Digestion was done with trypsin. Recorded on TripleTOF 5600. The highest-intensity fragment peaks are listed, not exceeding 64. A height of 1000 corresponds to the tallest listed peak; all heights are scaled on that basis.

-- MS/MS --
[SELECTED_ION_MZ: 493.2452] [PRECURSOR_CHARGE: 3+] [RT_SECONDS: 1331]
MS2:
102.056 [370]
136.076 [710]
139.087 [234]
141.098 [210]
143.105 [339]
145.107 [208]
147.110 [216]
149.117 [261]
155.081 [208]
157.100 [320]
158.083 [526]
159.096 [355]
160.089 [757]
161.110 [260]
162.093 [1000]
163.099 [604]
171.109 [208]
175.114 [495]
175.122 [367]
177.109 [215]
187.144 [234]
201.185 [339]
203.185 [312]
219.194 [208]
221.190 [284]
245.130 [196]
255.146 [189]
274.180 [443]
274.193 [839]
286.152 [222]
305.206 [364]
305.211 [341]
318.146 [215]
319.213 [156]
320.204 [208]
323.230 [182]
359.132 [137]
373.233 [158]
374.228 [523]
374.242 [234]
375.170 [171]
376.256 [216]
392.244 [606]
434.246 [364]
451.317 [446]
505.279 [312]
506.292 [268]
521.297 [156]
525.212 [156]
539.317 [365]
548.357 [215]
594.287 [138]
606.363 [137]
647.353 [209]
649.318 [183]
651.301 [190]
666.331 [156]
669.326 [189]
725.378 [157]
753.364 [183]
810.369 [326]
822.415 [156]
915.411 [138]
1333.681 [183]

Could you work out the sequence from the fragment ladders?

Precursor (3+) at m/z 493.2452: neutral mass 1476.714 Da.

y series, read from the C-terminus, starting from water plus a proton (19.018):
y1 175.122: +156.104 = R
y2 274.193: +99.071 = V
y ion 666.331: +392.138 = unidentified residues
y ion 753.364: +87.033 = S
y ion 810.369: +57.005 = G
MH+ exceeds the last y ion by 667.35, corresponding to unidentified residues

b ions read from the N-terminal end; the starting point is a proton (1.007):
b1 392.244: +391.237 = S with the terminal +304.21
b2 539.317: +147.073 = F
b ion 725.378: +186.061 = a gap that may be W, or A + D, or E + G (this step gives no order)

Between the cleavages of b 539.317 and y 810.369, by the precursor mass: 129.04 = E

Combined: [iTRAQ8plex]-SFEGS(392.138 Da)VR. These steps give only the mass of each gap.

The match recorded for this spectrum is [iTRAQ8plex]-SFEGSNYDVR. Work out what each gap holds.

392.138: NYD, 392.133 by calculation
Peptide mass: 1476.715 Da (calculated).

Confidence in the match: 0.99
Interpreted peaks:
102.056: immonium E
136.076: immonium Y
175.122: y1+
274.193: y2+
392.244: b1+
521.297: b2-H2O+
539.317: b2+
666.331: y5+
725.378: b4+
753.364: y6+
810.369: y7+